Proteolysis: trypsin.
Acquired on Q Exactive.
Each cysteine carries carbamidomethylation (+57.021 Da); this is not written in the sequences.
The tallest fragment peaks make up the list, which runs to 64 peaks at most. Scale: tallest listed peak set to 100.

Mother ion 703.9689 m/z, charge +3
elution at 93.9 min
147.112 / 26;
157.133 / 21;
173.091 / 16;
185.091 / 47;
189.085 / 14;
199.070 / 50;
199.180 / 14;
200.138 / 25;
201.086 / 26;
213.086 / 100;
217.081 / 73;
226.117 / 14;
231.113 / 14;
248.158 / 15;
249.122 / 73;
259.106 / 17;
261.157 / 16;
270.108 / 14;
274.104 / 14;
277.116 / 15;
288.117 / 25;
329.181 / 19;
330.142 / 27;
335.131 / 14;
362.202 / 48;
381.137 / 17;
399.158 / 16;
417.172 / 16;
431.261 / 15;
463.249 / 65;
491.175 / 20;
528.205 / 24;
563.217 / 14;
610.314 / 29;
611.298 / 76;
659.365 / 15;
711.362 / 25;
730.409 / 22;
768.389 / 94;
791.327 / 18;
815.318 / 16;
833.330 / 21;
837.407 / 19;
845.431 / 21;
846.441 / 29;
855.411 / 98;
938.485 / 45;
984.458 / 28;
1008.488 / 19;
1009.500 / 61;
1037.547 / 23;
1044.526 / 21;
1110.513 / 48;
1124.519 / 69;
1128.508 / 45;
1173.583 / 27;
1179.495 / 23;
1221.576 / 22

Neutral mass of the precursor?
2108.885 Da [(m/z − 1.00728) × 3].

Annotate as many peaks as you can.
147.11 [y1], 248.16 [y2], 362.20 [y3], 463.25 [y4], 610.31 [y5], 711.36 [y6], 768.39 [y7], 855.41 [y8], 984.46 [y9], 1128.51 [y11], 277.12 [b2], 173.09 [y3-NH3^2], 837.41 [y8-H2O], 259.11 [b2-H2O], 330.14 [b3-H2O], 417.17 [b4-H2O], 833.33 [b8-H2O], 249.12 [a2], 270.11 [int ASE-H2O], 288.12 [int ASE]

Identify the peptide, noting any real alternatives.
EFASEAESMGSESGTFTNTK (99%)
Looks chimeric with: LAPDYDALDVANK (2+, m/z 702.85): 431.26 [y4], 659.37 [y6], 730.41 [y7], 845.43 [y8], 1008.49 [y9]